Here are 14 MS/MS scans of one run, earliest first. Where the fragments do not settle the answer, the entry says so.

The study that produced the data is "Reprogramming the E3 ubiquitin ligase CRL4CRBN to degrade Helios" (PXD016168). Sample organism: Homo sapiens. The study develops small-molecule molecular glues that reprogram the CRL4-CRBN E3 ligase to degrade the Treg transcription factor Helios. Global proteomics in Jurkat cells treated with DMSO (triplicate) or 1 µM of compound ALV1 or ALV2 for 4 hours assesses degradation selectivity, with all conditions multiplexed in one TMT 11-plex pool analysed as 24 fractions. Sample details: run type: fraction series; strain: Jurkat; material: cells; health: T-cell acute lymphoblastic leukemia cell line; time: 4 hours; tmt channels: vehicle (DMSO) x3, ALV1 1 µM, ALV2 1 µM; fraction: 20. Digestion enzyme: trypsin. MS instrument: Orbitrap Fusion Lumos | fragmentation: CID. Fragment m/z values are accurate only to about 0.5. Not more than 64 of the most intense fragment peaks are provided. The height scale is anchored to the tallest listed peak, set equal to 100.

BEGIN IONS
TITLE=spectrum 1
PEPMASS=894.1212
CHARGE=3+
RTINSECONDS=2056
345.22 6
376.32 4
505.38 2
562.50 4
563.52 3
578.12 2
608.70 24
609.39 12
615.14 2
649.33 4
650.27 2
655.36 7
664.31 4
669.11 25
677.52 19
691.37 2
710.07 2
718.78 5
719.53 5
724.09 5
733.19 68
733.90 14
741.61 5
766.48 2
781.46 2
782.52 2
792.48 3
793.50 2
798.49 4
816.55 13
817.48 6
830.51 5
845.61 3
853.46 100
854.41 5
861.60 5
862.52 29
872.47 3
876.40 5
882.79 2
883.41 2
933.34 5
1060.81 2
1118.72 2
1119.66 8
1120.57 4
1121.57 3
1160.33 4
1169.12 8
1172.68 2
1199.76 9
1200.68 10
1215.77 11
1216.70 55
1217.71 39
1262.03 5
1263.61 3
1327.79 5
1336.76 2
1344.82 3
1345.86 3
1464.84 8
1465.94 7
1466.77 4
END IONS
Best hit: (tmt)-DPSTSVPASGAHQPPQ(deam)TTEGEK(tmt)
Conf.: more likely than not, 75%
Also possible: (tmt)-DPSTSVPASGAHQ(deam)PPQTTEGEK(tmt) (less likely, 10%)
Same sequence; the site is what is uncertain.
Peak labels, assuming the first:
345.22	b1
376.32	y1
505.38	y2
562.50	y3
669.11	b12²⁺
691.37	y4
733.19	b13²⁺
741.61	y11²⁺
781.46	b14²⁺
792.48	y5
798.49	b6-H2O
816.55	b6
817.48	b6 isotope
1119.66	y8
1120.57	y8 isotope
1199.76	b11
1216.70	y9
1217.71	y9 isotope
1327.79	y10-NH3
1336.76	b12
1344.82	y10
1464.84	b13
1465.94	b13 isotope

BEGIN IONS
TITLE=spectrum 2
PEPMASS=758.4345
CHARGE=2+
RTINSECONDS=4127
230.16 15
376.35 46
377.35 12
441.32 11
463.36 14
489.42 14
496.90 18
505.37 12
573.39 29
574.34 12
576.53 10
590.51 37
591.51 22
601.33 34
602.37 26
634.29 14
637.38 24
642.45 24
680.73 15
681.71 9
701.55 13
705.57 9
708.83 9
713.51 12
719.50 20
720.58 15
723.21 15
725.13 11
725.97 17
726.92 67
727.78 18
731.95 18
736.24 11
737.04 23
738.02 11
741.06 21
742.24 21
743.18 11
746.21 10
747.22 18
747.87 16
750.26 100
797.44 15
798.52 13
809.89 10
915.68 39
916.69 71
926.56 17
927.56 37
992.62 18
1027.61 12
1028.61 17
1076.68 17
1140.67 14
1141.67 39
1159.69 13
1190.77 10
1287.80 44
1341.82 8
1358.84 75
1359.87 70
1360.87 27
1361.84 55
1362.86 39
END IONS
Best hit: (tmt)-PNC(cam)PVETLK(tmt)
Conf.: almost certain, 99%
Peak labels:
376.35	y1
377.35	y1 isotope
441.32	b2
489.42	y2
573.39	a3
590.51	y3
601.33	b3
701.55	y4-H2O
719.50	y4
797.44	b5
915.68	y6
926.56	b6
1027.61	b7
1140.67	b8

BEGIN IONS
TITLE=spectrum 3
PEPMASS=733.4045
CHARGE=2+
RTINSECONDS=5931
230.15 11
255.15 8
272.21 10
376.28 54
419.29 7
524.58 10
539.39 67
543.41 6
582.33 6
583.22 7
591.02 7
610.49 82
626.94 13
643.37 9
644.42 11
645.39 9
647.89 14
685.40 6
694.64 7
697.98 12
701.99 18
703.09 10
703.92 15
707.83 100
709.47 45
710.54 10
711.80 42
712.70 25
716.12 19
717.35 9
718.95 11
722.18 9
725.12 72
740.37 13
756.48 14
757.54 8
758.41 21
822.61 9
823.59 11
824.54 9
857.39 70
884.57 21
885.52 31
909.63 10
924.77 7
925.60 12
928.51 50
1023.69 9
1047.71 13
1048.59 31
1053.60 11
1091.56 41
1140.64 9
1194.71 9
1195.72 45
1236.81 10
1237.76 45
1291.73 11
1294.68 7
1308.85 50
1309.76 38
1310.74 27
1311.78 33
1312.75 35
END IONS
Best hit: (tmt)-PSQTLQYFPR
Conf.: highly likely, 90%
Peak labels:
255.15	y2-NH3
272.21	y2
419.29	y3
582.33	y4
643.37	b4
756.48	b5
757.54	b5 isotope
823.59	y6
884.57	b6
1047.71	b7
1194.71	b8
1291.73	b9

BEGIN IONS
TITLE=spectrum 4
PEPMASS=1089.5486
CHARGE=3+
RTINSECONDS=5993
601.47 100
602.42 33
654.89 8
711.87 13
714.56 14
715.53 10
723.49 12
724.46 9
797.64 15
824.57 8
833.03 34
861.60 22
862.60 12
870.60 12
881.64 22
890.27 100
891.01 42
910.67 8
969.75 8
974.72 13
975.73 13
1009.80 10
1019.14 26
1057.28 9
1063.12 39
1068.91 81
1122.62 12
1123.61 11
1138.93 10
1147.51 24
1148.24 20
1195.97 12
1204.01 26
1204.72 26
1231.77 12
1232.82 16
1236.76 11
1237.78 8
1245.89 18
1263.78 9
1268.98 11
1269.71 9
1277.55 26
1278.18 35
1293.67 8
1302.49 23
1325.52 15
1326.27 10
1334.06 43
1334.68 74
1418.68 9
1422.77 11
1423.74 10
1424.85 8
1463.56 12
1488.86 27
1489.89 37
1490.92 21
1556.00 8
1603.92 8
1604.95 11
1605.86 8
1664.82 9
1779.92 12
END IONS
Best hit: (tmt)-GGPPGQFHDNAN(deam)GGQNGTVQEIM(ox)IPAGK(tmt)
Conf.: about even, 50%
Also possible: (tmt)-GGPPGQFHDN(deam)ANGGQNGTVQEIM(ox)IPAGK(tmt) (less likely, 25%)
Same sequence; the site is what is uncertain.
Peak labels, assuming the first:
601.47	y4
602.42	y4 isotope
711.87	b12²⁺
714.56	y5
723.49	b6
833.03	b15²⁺
861.60	y6
862.60	y6 isotope
870.60	b7
890.27	b16²⁺
910.67	y24³⁺
974.72	y7
1122.62	b9
1123.61	b9 isotope
1147.51	b21²⁺
1204.01	b22²⁺
1231.77	y9
1236.76	b10
1237.78	b10 isotope
1263.78	y22-H2O²⁺
1277.55	b23²⁺
1334.06	b24²⁺
1422.77	b12
1423.74	b12 isotope
1488.86	y12
1664.82	b15

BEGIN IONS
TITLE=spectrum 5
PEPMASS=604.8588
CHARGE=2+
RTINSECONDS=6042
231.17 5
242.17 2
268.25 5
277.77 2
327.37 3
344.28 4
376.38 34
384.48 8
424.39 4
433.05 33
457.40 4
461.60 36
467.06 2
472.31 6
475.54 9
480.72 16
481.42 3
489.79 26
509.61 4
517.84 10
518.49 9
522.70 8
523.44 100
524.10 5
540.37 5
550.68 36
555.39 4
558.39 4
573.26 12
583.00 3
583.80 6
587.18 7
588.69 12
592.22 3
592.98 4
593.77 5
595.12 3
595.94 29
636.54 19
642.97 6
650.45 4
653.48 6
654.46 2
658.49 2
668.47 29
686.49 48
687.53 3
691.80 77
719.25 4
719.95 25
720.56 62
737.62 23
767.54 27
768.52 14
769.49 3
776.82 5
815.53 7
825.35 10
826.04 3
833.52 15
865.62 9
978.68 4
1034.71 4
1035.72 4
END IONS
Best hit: TEIQTLFK(tmt)
Conf.: almost certain, 99%
Peak labels:
231.17	b2
344.28	b3
376.38	y1
472.31	b4
489.79	y6²⁺
523.44	y2
555.39	b5-H2O
573.26	b5
595.94	precursor-H2O²⁺
636.54	y3
658.49	a6
668.47	b6-H2O
686.49	b6
687.53	b6 isotope
720.56	y4-NH3
737.62	y4
815.53	b7-H2O
833.52	b7
865.62	y5
978.68	y6

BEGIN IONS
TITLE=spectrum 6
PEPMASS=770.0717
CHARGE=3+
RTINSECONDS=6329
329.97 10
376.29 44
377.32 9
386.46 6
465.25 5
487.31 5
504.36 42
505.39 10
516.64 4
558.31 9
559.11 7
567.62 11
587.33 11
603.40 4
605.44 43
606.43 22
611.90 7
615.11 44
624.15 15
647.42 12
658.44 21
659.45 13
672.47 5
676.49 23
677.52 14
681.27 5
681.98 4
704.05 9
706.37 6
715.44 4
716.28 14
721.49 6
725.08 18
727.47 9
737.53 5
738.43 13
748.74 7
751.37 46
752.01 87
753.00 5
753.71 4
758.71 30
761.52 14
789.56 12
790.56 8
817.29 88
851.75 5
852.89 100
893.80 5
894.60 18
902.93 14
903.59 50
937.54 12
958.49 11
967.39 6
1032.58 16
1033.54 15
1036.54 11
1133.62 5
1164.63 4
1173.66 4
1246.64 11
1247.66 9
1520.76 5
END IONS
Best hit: (tmt)-DQ(deam)TDDQVTIDSALATQK(tmt)
Conf.: about even, 55%
Also possible: (tmt)-DQTDDQ(deam)VTIDSALATQK(tmt) (less likely, 35%)
Same sequence; the site is what is uncertain.
Peak labels, assuming the first:
376.29	y1
377.32	y1 isotope
487.31	y2-NH3
504.36	y2
505.39	y2 isotope
558.31	b3-NH3 or b8-H2O²⁺
567.62	b8²⁺
587.33	y3-H2O
605.44	y3
606.43	y3 isotope
615.11	b9-H2O²⁺
624.15	b9²⁺
658.44	y4-H2O
676.49	y4
681.27	b10²⁺
725.08	b11²⁺
751.37	b12-H2O²⁺
789.56	y5
790.56	y5 isotope
817.29	b13²⁺
852.89	b14²⁺
902.93	b15²⁺
1032.58	b7
1133.62	b8
1246.64	b9
1247.66	b9 isotope

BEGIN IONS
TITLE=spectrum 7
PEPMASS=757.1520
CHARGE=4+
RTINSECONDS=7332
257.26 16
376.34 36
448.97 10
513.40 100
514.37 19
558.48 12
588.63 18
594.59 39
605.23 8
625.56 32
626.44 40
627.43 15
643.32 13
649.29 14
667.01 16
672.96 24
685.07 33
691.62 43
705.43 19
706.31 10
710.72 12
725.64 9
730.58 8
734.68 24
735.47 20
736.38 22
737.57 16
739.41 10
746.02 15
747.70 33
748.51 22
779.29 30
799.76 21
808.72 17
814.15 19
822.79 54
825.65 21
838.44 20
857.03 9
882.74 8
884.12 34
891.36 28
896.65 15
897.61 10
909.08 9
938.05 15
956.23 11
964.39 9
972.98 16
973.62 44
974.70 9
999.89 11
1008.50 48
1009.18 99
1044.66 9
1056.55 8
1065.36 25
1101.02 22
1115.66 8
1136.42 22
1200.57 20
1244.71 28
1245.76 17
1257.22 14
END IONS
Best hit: (tmt)-TSLSEPEAAEHSFSNGAALAAQIHK(tmt) at M+1
Conf.: highly likely, 95%
Peak labels:
376.34	y1
448.97	y6²⁺
513.40	y2
514.37	y2 isotope
594.59	y15³⁺
626.44	y3
627.43	y3 isotope
685.07	y18³⁺
691.62	b11²⁺
705.43	y12²⁺
730.58	b5-NH3
779.29	y13²⁺
808.72	b13²⁺
822.79	y14²⁺
825.65	y5
884.12	b24³⁺
891.36	y15²⁺
896.65	y6
897.61	y6 isotope
909.08	b15²⁺
972.98	b17²⁺
973.62	b7
974.70	b7 isotope
1008.50	b18²⁺
1044.66	b8
1065.36	b19²⁺
1115.66	b9
1136.42	b21²⁺
1244.71	b10
1245.76	b10 isotope

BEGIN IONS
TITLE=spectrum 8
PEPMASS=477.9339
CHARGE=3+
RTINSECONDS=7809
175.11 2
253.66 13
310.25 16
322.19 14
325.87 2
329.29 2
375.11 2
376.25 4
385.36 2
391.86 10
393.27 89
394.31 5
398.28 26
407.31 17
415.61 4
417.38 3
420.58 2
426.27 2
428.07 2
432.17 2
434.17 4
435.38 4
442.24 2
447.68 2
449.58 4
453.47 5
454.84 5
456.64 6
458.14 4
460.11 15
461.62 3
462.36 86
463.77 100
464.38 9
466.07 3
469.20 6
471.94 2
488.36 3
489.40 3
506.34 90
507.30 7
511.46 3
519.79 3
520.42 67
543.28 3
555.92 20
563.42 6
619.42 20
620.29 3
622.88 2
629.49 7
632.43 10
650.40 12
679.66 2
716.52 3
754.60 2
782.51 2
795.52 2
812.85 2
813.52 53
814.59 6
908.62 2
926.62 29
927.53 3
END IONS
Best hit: (tmt)-YLLHGLEC(cam)VV
Conf.: more likely than not, 70%
Peak labels:
253.66	b2²⁺
310.25	b3²⁺ or y5²⁺
393.27	b1
394.31	b1 isotope
398.28	b5-H2O²⁺ or y7-H2O²⁺
407.31	b5²⁺ or y7²⁺
463.77	y8²⁺ or b6²⁺
506.34	b2 or y4
520.42	y9²⁺
619.42	b3 or y5
813.52	b5 or y7
926.62	b6 or y8

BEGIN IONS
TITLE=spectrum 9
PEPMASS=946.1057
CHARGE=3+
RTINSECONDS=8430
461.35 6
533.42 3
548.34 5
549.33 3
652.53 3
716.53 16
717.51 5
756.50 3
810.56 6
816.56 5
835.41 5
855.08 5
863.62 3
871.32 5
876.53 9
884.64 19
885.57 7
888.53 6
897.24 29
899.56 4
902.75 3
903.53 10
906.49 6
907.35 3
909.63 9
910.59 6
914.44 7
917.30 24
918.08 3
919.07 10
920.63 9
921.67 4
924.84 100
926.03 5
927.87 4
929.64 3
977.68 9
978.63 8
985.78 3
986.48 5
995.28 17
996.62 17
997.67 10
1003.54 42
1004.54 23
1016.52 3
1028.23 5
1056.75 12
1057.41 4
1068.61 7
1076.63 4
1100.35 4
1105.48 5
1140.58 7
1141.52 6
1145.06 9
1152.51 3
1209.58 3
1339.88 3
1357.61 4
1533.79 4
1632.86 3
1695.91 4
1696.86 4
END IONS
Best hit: (tmt)-GFVYNVSPYM(ox)EYHPGGEDELMR at M+1
Conf.: highly likely, 90%
Peak labels:
533.42	b3
548.34	y4
652.53	y11²⁺
810.56	b5
888.53	y8-H2O
906.49	y8
907.35	y8 isotope
909.63	b6
910.59	b6 isotope
917.30	b13²⁺
920.63	y15²⁺
986.48	y9-NH3
996.62	b7
997.67	b7 isotope
1003.54	y9
1004.54	y9 isotope
1076.63	b8-NH3
1140.58	y10
1141.52	y10 isotope
1695.91	b12
1696.86	b12 isotope

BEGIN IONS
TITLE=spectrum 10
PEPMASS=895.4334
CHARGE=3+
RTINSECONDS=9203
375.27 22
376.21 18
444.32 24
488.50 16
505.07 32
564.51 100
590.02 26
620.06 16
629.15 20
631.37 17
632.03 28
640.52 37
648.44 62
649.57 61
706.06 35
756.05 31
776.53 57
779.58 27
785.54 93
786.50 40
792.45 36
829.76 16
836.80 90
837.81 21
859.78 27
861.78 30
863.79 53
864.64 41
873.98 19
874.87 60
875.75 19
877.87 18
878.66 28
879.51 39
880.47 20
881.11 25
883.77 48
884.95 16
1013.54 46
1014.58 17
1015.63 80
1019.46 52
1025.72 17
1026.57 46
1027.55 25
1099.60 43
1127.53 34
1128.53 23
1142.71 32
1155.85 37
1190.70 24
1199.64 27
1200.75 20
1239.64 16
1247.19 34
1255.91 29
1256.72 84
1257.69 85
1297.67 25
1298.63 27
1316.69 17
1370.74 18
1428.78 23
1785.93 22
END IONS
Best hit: (tmt)-LSSC(cam)DSFTSTINELN(deam)HC(cam)LSLR
Conf.: highly likely, 85%
Peak labels:
375.27	y3
488.50	y4
620.06	y10-H2O²⁺
629.15	y10²⁺
631.37	y5-NH3
632.03	y16³⁺
648.44	y5
706.06	b11-H2O²⁺
779.58	y13²⁺
785.54	y6
786.50	y6 isotope
792.45	b5
836.80	b13²⁺
879.51	b6
880.47	b6 isotope
1013.54	y8
1014.58	y8 isotope
1019.46	b16²⁺
1026.57	b7
1027.55	b7 isotope
1127.53	b8
1128.53	b8 isotope
1142.71	y9
1155.85	b18²⁺
1239.64	y10-NH3
1255.91	b20²⁺
1256.72	y10
1297.67	b10-H2O
1428.78	b11

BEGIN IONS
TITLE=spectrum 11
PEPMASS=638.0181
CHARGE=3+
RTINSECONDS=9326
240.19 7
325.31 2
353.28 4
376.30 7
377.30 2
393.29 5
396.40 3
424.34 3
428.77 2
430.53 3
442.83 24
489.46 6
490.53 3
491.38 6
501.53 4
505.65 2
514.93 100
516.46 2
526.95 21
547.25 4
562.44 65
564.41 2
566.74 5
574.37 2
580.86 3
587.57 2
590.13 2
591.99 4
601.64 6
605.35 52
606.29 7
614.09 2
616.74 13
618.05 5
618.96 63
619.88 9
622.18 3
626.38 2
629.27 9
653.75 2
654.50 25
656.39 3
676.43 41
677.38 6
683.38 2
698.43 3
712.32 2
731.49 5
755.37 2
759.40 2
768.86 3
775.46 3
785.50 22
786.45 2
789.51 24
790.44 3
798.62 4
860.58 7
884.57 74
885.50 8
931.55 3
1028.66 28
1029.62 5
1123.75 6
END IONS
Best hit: (tmt)-TPVEEVPAAIAPFQ(deam)GR
Conf.: highly likely, 90%
Peak labels:
442.83	b6²⁺
514.93	y10²⁺
526.95	b8²⁺
562.44	b9²⁺
564.41	y11²⁺
605.35	y5
606.29	y5 isotope
618.96	b10²⁺
629.27	y12²⁺
654.50	b11²⁺
656.39	b4
676.43	y6
677.38	y6 isotope
785.50	b5
786.45	b5 isotope
789.51	y7
790.44	y7 isotope
860.58	y8
884.57	b6
885.50	b6 isotope
931.55	y9
1028.66	y10
1029.62	y10 isotope
1123.75	b9

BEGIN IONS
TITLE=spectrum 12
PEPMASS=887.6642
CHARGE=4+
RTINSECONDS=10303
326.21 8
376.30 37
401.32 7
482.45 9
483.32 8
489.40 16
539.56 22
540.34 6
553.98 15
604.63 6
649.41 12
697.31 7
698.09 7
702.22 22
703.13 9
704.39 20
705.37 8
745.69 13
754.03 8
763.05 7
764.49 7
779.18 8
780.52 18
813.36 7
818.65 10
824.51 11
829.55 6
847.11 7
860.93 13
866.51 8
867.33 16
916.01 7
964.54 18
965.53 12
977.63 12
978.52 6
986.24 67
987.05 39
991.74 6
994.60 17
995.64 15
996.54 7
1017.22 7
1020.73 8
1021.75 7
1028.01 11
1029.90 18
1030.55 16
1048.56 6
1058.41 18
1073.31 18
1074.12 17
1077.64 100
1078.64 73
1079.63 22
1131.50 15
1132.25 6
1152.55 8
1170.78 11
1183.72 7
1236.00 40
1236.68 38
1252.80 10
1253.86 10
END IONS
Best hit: (tmt)-NC(cam)EAPYIPEVSSPTDTSNFDVDDDC(cam)LK(tmt) at M+1
Conf.: highly likely, 90%
Peak labels:
376.30	y1
489.40	y2
649.41	y3
704.39	b4
705.37	b4 isotope
764.49	y4
779.18	y11²⁺
829.55	y12²⁺
964.54	b6
965.53	b6 isotope
986.24	y15²⁺
994.60	y6
1029.90	y16²⁺
1030.55	b17-H2O²⁺
1073.31	y17²⁺
1077.64	b7
1078.64	b7 isotope
1236.00	y20²⁺

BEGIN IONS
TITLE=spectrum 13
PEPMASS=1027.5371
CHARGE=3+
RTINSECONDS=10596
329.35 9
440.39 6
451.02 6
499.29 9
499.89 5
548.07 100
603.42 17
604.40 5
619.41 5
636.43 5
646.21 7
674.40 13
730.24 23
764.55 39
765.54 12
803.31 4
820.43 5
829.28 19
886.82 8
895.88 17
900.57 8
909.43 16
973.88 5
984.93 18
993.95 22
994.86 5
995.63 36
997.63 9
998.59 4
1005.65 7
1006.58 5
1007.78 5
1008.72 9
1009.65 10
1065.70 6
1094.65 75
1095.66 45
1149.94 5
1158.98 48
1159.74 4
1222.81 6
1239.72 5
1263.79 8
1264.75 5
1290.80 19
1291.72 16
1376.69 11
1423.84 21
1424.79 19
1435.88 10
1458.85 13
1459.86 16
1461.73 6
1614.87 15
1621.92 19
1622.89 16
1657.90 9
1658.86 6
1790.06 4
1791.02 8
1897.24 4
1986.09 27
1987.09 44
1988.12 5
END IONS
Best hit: (tmt)-VPPLQPM(ox)GPTC(cam)PTPAPVPPPEAPSPFR at M+1
Conf.: highly likely, 95%
Peak labels:
329.35	b1
451.02	y8²⁺
499.29	y9²⁺
548.07	y10²⁺
603.42	y5
604.40	y5 isotope
636.43	b4
646.21	y12²⁺
674.40	y6
730.24	y14²⁺
764.55	b5
765.54	b5 isotope
829.28	y16²⁺
895.88	b15²⁺
900.57	y8
909.43	y17²⁺
993.95	b17²⁺
997.63	y9
998.59	y9 isotope
1008.72	b7
1065.70	b8
1094.65	y10
1095.66	y10 isotope
1158.98	y22²⁺
1222.81	y23²⁺
1263.79	b10
1264.75	b10 isotope
1290.80	y12
1291.72	y12 isotope
1423.84	b11
1424.79	b11 isotope
1458.85	y14
1621.92	b13
1622.89	b13 isotope
1790.06	b15
1986.09	b17

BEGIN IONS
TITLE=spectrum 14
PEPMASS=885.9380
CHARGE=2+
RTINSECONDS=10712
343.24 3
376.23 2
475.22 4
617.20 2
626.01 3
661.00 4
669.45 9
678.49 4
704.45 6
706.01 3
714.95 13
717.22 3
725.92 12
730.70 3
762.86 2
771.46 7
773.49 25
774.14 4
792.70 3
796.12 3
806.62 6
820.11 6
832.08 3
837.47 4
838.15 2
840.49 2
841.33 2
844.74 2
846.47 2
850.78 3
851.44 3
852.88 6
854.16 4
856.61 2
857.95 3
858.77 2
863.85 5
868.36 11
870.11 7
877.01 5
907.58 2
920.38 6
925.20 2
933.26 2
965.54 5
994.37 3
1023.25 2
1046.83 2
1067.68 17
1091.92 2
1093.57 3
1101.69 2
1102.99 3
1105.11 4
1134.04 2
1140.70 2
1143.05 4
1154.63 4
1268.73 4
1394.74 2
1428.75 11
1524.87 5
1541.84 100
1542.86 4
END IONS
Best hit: (tmt)-FTSLQNFSNC(cam)LPN
Conf.: almost certain, 99%
Peak labels:
343.24	y3
678.49	b4
704.45	y6
806.62	b5
851.44	y7
877.01	precursor-H2O²⁺
965.54	y8
1067.68	b7
1093.57	y9
1154.63	b8
1268.73	b9
1394.74	y12
1428.75	b10
1524.87	b11-NH3
1541.84	b11
1542.86	b11 isotope